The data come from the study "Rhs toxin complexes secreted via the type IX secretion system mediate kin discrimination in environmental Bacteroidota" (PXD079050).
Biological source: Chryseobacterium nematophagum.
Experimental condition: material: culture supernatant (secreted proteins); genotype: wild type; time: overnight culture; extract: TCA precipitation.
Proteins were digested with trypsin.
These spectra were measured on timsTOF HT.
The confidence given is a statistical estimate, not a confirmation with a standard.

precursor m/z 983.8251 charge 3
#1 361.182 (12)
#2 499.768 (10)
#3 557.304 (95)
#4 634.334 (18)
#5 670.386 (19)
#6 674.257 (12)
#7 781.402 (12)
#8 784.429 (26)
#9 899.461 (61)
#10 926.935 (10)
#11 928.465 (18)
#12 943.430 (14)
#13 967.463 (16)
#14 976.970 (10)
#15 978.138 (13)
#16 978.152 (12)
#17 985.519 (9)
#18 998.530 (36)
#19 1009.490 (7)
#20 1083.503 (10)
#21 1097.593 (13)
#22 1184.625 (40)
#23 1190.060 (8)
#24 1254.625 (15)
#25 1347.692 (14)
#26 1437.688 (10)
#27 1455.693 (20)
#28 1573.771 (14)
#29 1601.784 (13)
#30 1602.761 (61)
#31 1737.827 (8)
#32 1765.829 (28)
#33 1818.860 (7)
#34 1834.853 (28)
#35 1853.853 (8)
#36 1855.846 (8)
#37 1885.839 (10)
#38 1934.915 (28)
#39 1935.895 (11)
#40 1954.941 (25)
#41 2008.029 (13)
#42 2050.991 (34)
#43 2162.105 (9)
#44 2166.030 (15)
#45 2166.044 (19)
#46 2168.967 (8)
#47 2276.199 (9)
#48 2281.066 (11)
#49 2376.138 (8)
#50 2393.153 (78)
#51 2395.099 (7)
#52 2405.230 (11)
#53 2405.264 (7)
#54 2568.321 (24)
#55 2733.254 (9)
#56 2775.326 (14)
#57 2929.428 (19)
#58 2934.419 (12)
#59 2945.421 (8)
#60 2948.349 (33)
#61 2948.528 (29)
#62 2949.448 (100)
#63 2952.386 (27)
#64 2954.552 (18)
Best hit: AYM[+15.9949]YQ[+0.9840]IRPTISNFYSVVDNLPVGER, 95%
PTMs: oxidation on M3 and deamidation on Q5; Elemental formula: C133H201N33O41S; Precursor error: +5.3 ppm; Explained intensity: 68%; Cleavages seen: 16 of 24; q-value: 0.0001; Protein's organism: Chryseobacterium nematophagum; Order not fixed by the main ion series: A1-M3, I6-R7, P8-I10, S11-N12, P21-V22, G23-E24
Fragment ions: 361.18: y3 | 499.77: y9 2+ | 557.30: y5 | 670.39: y6 | 674.26: b5 | 784.43: y7 | 899.46: y8 | 926.94: b15 2+ | 943.43: b7 | 967.46: b16-H2O 2+ | 978.14: p-NH3 3+ | 998.53: y9 | 1083.50: b18 2+ | 1097.59: y10 | 1184.63: y11 | 1254.63: b10 | 1347.69: y12 | 1437.69: b12-H2O | 1455.69: b12 | 1602.76: b13 | 1737.83: a14 | 1765.83: b14 | 1834.85: b15-H2O | 1934.92: b16-NH3 | 2050.99: b17 | 2166.03: b18 | 2276.20: y20 | 2376.14: b20-NH3 | 2393.15: b20 | 2405.23: y21 | 2568.32: y22 | 2775.33: b24 | 2949.45: p